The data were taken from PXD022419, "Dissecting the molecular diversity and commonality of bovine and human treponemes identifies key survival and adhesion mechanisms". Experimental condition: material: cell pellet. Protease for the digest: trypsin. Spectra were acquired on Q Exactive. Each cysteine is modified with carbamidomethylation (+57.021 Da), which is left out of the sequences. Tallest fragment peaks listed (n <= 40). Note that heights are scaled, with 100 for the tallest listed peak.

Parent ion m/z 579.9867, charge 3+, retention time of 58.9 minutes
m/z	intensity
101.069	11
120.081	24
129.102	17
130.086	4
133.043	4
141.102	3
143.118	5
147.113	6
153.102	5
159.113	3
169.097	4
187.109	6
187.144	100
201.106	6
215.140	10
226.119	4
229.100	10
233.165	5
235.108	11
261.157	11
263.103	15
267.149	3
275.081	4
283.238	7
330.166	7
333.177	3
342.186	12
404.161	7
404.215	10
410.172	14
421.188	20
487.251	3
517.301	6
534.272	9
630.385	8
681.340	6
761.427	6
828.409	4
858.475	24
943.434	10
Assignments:
y1 +K 147.113
y1-H2O 129.102
y1-NH3 130.086
Imm-F 120.081
Putative peptide: LPASITEIKEYAFGAK
P(correct): 60%
Competing matches: none of these [40%]
Likely also present: TIDFFLCNK [z=2] - b2 215.140, y2 261.157, b3 330.166, y3 421.188, y4 534.272, y5 681.340, y6 828.409, y7 943.434